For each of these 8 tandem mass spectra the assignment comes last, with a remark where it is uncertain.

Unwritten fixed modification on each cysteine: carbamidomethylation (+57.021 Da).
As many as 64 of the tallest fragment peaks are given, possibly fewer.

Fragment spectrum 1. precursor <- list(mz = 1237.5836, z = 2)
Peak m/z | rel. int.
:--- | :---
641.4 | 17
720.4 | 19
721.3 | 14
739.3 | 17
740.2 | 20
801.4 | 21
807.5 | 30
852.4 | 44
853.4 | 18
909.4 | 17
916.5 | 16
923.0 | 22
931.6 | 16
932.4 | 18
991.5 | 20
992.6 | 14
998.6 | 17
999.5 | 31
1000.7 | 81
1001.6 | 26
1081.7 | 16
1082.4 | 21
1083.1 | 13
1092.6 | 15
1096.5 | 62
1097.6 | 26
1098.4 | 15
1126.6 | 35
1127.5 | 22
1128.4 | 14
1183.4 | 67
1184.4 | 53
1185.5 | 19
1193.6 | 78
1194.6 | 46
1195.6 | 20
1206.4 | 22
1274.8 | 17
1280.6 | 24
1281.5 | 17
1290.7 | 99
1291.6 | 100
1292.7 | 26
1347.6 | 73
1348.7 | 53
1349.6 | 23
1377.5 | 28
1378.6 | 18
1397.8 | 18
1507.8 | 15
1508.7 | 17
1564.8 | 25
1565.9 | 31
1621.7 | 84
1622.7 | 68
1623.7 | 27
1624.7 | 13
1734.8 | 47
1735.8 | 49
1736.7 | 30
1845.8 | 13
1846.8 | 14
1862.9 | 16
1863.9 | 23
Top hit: FYYHQLGGCGPPPPTCGPNVVR via the M+1 peak - 0.99
Bonds covered: 13 of 21
Precursor neutral mass: 2473.153 Da (M+1 peak)
Residues whose order the peaks leave open: F1-Y3, P14-T15, G17-R22
Peak annotations:
1291.6 → y12 isotope
1290.7 → y12
1621.7 → y16
1000.7 → y19++
1193.6 → y11
1347.6 → y13
1622.7 → y16 isotope
1183.4 → b10
1096.5 → y10
1184.4 → b10 isotope
1348.7 → y13 isotope
1735.8 → y17 isotope
1734.8 → y17
1194.6 → y11 isotope
852.4 → b6
1126.6 → b9
999.5 → y9
1377.5 → b12
1097.6 → y10 isotope
1564.8 → y15
1280.6 → b11
1863.9 → y18 isotope
923.0 → y18-H2O++
1127.5 → b9 isotope
801.4 → y7
853.4 → b6 isotope
1378.6 → b12 isotope
641.4 → y6
739.3 → b5
909.4 → b7
1281.5 → b11 isotope
1862.9 → y18
1507.8 → y14
1846.8 → y18-NH3 isotope
1845.8 → y18-NH3

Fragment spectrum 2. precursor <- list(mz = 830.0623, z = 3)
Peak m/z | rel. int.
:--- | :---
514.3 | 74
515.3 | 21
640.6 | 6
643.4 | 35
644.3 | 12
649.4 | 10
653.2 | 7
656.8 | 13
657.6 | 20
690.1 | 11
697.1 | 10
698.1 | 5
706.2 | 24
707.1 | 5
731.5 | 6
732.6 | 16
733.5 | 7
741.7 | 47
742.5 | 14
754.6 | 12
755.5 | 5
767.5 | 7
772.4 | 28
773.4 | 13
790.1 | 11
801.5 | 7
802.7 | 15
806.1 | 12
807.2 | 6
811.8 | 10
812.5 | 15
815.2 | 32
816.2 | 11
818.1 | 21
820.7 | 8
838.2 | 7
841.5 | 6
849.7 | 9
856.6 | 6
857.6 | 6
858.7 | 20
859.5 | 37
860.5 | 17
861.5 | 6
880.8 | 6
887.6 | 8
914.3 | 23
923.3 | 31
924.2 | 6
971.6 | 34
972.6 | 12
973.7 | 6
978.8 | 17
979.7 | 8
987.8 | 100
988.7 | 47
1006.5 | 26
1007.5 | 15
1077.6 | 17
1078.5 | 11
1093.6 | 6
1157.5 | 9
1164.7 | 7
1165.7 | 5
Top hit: QLSAFHGDPSAWLAFSEEPNQR via the M+1 peak - 0.95
Bonds covered: 7 of 21
Precursor neutral mass: 2487.165 Da (M+1 peak)
Residues whose order the peaks leave open: Q1-W12, P19-R22
Peak annotations:
987.8 → b18++
514.3 → y4
741.7 → b14++
859.5 → y7
643.4 → y5
815.2 → b15++
923.3 → b17++
772.4 → y6
1006.5 → y8
706.2 → b13++
515.3 → y4 isotope
858.7 → b16++
860.5 → y7 isotope
1077.6 → y9
732.6 → b14-H2O++
1007.5 → y8 isotope
773.4 → y6 isotope
806.1 → b15-H2O++
644.3 → y5 isotope
1078.5 → y9 isotope
697.1 → b13-H2O++ or y18+++
649.4 → b12++
849.7 → b16-H2O++
841.5 → y7-H2O

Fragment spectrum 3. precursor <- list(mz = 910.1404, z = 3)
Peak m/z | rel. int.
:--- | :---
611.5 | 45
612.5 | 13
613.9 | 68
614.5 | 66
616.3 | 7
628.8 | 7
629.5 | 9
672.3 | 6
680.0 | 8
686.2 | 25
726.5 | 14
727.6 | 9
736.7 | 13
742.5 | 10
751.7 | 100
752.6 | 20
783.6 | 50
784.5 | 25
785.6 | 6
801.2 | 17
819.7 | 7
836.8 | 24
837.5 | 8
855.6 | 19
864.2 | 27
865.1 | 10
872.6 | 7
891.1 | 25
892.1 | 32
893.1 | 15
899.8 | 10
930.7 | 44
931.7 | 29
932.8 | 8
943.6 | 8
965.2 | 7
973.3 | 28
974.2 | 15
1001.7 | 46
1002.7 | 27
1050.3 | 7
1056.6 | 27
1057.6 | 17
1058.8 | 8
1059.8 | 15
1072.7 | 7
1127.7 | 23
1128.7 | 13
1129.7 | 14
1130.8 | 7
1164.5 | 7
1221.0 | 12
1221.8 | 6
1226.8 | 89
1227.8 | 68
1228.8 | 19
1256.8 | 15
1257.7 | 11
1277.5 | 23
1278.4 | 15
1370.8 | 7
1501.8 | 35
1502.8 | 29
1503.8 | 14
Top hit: SAEEVLKDALAENMPGAAFGDPLLIR via the M+1 peak - 0.95
Bonds covered: 16 of 25
Precursor neutral mass: 2727.399 Da (M+1 peak)
Residues whose order the peaks leave open: S1-D8, P22-L23
Peak annotations:
751.7 → b14++
1226.8 → y12
1227.8 → y12 isotope
613.9 → y12++
783.6 → y7
1001.7 → y9
611.5 → y5
930.7 → y8
1501.8 → b14
1502.8 → b14 isotope
931.7 → y8 isotope
973.3 → b19++
1056.6 → b10
864.2 → b17++
1002.7 → y9 isotope
784.5 → y7 isotope
686.2 → b13++
836.8 → y16++
1277.5 → b25++
1127.7 → b11
1057.6 → b10 isotope
801.2 → y15++
1256.8 → b12
726.5 → y6
1129.7 → y11
1128.7 → b11 isotope
612.5 → y5 isotope
736.7 → y14++
1221.0 → y23++ or b24++
1257.7 → b12 isotope
742.5 → b14-H2O++
899.8 → b18++
943.6 → b9
1072.7 → y10
1370.8 → b13
819.7 → b16-H2O++
1130.8 → y11 isotope
872.6 → b8
1164.5 → b23++

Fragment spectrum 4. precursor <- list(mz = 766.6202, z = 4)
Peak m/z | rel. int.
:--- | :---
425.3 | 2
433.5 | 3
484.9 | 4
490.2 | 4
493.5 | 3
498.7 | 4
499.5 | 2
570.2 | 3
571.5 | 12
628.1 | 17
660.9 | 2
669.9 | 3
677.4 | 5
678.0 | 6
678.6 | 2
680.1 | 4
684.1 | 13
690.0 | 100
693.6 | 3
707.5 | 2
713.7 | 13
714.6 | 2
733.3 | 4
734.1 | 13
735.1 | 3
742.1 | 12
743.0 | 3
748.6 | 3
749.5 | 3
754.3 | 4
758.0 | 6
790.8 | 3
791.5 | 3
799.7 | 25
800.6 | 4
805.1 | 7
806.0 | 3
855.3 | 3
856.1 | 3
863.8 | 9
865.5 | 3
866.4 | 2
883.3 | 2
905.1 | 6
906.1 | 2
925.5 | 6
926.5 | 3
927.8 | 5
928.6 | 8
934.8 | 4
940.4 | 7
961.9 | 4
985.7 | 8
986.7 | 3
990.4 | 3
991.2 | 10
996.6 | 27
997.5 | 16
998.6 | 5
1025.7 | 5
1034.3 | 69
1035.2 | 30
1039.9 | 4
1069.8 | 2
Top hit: LMQLHGNMAPDEQDEVLRPQQQGNSAR via the M+1 peak - 0.90
Bonds covered: 7 of 26
Precursor neutral mass: 3062.452 Da (M+1 peak)
Residues whose order the peaks leave open: L1-M8, P10-E12, E15-V16, R18-R27
Peak annotations:
690.0 → y18+++
1034.3 → y18++
996.6 → b9
799.7 → y14++
628.1 → y11++
997.5 → b9 isotope
713.7 → y19+++
742.1 → y13++
571.5 → y10++
863.8 → y15++
925.5 → b8
926.5 → b8 isotope

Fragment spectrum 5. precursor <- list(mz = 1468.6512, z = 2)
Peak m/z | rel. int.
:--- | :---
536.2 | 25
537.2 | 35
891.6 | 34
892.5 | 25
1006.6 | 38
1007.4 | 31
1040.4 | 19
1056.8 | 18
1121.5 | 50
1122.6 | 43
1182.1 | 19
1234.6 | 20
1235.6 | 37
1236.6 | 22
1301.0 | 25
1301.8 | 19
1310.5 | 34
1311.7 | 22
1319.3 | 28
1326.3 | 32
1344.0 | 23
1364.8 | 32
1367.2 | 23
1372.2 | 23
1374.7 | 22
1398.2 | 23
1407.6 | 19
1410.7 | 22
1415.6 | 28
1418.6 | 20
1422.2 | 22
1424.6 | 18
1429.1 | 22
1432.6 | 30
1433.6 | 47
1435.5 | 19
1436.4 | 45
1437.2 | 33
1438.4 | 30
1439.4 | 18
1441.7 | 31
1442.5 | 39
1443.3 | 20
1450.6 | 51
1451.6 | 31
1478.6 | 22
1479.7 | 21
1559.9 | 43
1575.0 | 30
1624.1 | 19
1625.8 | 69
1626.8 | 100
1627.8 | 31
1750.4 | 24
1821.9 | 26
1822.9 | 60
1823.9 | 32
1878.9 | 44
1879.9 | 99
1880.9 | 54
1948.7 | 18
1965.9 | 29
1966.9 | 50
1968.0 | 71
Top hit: EGLGSESM[Oxidation]YSGPVFDELDDNLQGQFGK via the M+1 peak - 0.70 / EGLGSESM[Oxidation]YSGPVFDELDDN[Deamidated]LQGQFGK - 0.10
Deamidation and a 13C precursor both add about 1 Da.
Precursor neutral mass: 2935.288 Da (M+1 peak)
Peak annotations (first sequence):
1625.8 → y14
1121.5 → y10
1878.9 → y17
1122.6 → y10 isotope
1006.6 → y9
1310.5 → b13
891.6 → y8
1965.9 → y18
1821.9 → y16
536.2 → y5
1478.6 → y13
1311.7 → b13 isotope
1479.7 → y13 isotope
1234.6 → y11
1182.1 → y21++
1040.4 → b10-NH3

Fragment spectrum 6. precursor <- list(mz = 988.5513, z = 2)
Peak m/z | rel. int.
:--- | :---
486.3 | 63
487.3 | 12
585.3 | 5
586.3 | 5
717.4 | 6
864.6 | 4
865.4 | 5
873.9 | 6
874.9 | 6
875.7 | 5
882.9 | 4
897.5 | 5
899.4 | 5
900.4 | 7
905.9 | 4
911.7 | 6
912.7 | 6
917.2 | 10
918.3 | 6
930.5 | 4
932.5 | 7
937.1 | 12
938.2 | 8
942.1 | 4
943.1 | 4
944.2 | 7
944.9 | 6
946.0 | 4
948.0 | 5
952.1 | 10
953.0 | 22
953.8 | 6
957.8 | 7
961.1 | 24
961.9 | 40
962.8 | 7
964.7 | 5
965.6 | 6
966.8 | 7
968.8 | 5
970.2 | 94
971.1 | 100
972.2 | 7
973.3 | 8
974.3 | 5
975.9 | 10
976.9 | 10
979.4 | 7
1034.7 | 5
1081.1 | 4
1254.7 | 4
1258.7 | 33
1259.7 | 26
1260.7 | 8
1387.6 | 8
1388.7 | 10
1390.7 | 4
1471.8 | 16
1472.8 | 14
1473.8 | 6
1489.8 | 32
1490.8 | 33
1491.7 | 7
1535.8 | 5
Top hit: LILTFEPQTSFLVPVDR via the M+1 peak - 0.90
Bonds covered: 5 of 16
Precursor neutral mass: 1975.088 Da (M+1 peak)
Residues whose order the peaks leave open: L1-F5, P7-T9, S10-L12, P14-R17
Peak annotations:
486.3 → y4
1490.8 → b13 isotope
1258.7 → y11
1489.8 → b13
1471.8 → b13-H2O
487.3 → y4 isotope
1387.6 → y12
932.5 → y8
717.4 → b6
585.3 → y5
1390.7 → b12

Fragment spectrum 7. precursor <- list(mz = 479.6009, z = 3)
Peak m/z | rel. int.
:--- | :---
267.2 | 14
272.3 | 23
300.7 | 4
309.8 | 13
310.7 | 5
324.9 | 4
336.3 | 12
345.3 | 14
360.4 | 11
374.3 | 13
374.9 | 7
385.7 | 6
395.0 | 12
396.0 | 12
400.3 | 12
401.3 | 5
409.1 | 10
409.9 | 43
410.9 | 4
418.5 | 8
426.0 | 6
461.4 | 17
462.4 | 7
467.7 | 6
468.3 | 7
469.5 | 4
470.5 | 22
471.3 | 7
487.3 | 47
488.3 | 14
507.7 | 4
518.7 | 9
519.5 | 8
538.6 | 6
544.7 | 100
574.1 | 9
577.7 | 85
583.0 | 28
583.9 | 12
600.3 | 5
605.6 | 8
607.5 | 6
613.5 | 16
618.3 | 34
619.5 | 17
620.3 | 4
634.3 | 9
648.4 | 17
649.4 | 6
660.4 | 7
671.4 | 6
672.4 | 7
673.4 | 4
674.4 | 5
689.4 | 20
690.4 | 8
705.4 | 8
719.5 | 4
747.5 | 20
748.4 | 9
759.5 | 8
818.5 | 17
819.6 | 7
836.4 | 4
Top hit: LINHAVVAMSQPR via the M+1 peak - 0.99
Bonds covered: 7 of 12
Precursor neutral mass: 1435.781 Da (M+1 peak)
Residues whose order the peaks leave open: N3-V6, P12-R13
Peak annotations:
487.3 → y4
409.9 → b8++
618.3 → y5
583.0 → b11++
272.3 → y2
689.4 → y6
747.5 → b7
648.4 → b6
818.5 → b8
619.5 → y5 isotope
488.3 → y4 isotope
345.3 → y6++
309.8 → y5++
374.3 → b7++
336.3 → y6-H2O++
400.3 → y3
395.0 → y7++
748.4 → b7 isotope
518.7 → b10++
605.6 → y11++
690.4 → y6 isotope
819.6 → b8 isotope
671.4 → y6-H2O
649.4 → b6 isotope
600.3 → y5-H2O
324.9 → b6++

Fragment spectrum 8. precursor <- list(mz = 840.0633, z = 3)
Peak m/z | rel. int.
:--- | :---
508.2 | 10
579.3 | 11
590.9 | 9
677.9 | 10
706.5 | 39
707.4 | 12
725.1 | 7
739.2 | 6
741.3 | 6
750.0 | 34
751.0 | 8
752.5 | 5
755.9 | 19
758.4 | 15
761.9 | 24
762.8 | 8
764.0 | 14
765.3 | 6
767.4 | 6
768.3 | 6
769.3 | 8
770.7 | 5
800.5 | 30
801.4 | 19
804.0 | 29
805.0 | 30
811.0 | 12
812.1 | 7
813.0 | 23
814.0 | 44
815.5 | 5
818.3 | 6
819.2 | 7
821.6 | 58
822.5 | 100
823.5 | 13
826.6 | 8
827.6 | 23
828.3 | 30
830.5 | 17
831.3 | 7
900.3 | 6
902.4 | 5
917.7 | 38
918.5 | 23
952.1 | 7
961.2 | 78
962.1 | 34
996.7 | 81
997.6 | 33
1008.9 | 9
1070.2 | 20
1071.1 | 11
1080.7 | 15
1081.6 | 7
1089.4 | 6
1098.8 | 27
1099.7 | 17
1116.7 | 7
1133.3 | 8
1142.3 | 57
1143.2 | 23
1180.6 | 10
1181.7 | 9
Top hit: SFSGFASYATSGPELLHDSLAM[Oxidation]GR via the M+1 peak - 0.99
Bonds covered: 12 of 23
Precursor neutral mass: 2517.168 Da (M+1 peak)
Residues whose order the peaks leave open: G4-F5, Y8-A9, P13-L16, D18-R24
Peak annotations:
996.7 → y19++
961.2 → y18++
1142.3 → y22++
706.5 → y13++
917.7 → y17++
750.0 → y14++
800.5 → y15++
1098.8 → y21++
761.9 → y22+++
1070.2 → y20++ or b21++
811.0 → y23+++
579.3 → b6-H2O
677.9 → y12++
508.2 → b5-H2O or y9++
952.1 → y18-H2O++
765.3 → y7
900.3 → b9-H2O
902.4 → y8

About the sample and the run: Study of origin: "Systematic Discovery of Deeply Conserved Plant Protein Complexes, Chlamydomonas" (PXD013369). The material is from Chlamydomonas reinhardtii. Cleavage enzyme: trypsin. MS2 resolution: low (0.5 m/z tolerance).